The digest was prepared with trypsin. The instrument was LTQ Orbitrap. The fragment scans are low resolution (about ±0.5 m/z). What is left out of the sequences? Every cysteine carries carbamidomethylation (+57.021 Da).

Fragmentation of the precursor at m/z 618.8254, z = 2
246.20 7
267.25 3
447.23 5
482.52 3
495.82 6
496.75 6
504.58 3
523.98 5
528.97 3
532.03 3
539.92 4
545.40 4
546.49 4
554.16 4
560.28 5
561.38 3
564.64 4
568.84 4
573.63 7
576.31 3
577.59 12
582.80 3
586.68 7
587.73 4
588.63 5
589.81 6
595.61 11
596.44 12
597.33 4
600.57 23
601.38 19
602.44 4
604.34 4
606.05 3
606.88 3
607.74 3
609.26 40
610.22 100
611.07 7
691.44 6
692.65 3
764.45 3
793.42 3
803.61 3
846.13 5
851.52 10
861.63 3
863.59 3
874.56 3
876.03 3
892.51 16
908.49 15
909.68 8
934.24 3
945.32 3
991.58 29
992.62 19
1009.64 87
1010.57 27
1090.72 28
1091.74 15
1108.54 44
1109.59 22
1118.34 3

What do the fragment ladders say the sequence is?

Given a precursor m/z of 618.8254 and a charge of 2+, the neutral mass equals 1235.636 Da.

The y series is read from the C-terminus and starts from water plus a proton (19.018):
y2 246.20: +227.18 = a gap that fits A + R, or K/Q + V, or L/I + N (order open)
y(n) 604.34: +358.14 = a gap, left open
y(n) 691.44: +87.10 = S
y(n) 851.52: +160.08 = C(+57.02)
y(n) 908.49: +56.97 = G
y(n) 1009.64: +101.15 = T
y(n) 1108.54: +98.90 = V
Beyond the last y ion, up to the whole peptide (MH+): 128.10 = K/Q

b ions read from the N-terminal end; the starting point is a proton (1.007):
b(n) 793.42: +792.41 = a gap, left open
b(n) 892.51: +99.09 = V
b(n) 991.58: +99.07 = V
b(n) 1090.72: +99.14 = V
Gap from the last b ion to MH+ - H2O: 127.91 = K/Q

b 793.42 plus y 604.34 differs from the neutral mass plus two protons by 160.11 = C(+57.02)

KVTGCSCVVVK matches; calculated mass 1235.637 Da. Caveat: nothing in these steps tells K from Q.

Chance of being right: 0.99
Peaks accounted for:
246.20  y2
604.34  y5
691.44  y6
851.52  y7
908.49  y8
1009.64  y9
1108.54  y10
793.42  b7
892.51  b8
991.58  b9
1090.72  b10
874.56  b8-H2O
610.22  parent-H2O++
909.68  y8 iso1
992.62  b9 iso1
1010.57  y9 iso1
1091.74  b10 iso1
1109.59  y10 iso1